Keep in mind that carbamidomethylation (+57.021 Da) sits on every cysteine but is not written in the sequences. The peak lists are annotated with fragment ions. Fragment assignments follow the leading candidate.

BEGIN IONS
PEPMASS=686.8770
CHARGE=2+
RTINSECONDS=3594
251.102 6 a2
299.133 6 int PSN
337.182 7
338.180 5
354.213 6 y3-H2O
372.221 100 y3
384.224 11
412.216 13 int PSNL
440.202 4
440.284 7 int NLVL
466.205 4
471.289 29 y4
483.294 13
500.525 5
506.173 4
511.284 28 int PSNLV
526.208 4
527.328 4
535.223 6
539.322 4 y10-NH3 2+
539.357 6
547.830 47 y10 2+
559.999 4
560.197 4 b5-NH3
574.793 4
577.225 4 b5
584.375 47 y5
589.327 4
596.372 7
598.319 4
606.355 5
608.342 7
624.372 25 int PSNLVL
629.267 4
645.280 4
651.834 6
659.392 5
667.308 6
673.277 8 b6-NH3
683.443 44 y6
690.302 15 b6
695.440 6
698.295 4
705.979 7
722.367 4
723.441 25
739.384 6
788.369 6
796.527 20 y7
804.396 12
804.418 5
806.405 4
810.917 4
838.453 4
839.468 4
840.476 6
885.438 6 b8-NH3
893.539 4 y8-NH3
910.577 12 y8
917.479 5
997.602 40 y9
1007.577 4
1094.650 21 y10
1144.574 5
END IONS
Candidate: YDPSNLVLVPQK (0.99)
Modified residues: none; Error: -0.3 ppm; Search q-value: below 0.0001; Residues whose order the peaks leave open: Y1-D2, P10-K12

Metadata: Peptides were generated by digestion with trypsin. The instrument used was timsTOF Pro.